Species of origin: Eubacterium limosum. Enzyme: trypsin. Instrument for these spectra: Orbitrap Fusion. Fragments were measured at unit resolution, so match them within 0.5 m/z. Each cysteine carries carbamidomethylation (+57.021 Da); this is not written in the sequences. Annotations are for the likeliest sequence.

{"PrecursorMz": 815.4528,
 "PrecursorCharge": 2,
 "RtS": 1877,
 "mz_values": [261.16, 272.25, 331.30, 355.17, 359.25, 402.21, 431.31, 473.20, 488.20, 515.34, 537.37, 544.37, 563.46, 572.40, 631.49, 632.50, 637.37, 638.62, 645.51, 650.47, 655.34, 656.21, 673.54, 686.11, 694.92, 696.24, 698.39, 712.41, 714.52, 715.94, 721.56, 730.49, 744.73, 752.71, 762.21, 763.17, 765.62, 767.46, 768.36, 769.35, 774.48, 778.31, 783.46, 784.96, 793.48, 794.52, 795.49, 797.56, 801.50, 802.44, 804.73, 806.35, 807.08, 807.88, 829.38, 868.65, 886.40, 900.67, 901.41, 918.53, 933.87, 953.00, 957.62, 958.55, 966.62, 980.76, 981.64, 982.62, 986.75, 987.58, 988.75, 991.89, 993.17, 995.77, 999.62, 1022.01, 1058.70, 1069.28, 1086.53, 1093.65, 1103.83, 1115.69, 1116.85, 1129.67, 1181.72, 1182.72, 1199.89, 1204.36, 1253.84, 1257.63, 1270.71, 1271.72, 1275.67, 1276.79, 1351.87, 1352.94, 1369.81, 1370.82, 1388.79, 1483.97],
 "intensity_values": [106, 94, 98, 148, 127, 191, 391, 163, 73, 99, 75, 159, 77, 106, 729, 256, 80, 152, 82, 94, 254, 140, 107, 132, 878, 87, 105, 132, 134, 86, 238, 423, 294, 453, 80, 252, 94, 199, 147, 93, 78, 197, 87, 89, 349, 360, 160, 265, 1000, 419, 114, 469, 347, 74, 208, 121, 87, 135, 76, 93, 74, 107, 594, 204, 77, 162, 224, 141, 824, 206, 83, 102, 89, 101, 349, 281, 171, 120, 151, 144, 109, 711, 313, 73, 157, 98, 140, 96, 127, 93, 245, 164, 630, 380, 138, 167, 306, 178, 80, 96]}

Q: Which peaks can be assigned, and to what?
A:
ion	m/z
y2	261.16
y4	431.31
y5	544.37
y6	631.49
y8	801.50
y9	900.67
y10	957.62
y11	1058.70
y12	1115.69
y13	1275.67
y13++	638.62
y14	1388.79
y14++	694.92
b4	355.17
b5	515.34
b6	572.40
b9	829.38
b11	999.62
b12	1086.53
b14	1270.71
b15	1369.81
b16	1483.97
b7-H2O	655.34
b8-H2O	712.41
b11-H2O	981.64
b13-H2O	1181.72
b15-H2O	1351.87
b8 or y15++	730.49
p-H2O++	806.35
y6 iso1	632.50
b7-H2O iso1	656.21
y8 iso1	802.44
y10 iso1	958.55
b11-H2O iso1	982.62
y12 iso1	1116.85
b13-H2O iso1	1182.72
b14 iso1	1271.72
y13 iso1	1276.79

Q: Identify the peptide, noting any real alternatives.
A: GIAICGTGVGISIAVNK, very strong

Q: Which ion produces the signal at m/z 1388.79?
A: That's y14 at m/z 1388.79, in other words the last 14 residues (ICGTGVGISIAVNK), charge 1+.

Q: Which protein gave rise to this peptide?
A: Ribose 5-phosphate isomerase B (rpiB, A0ABT5UTM5), residues 61 to 77; it is shared, with other genes numbering 2.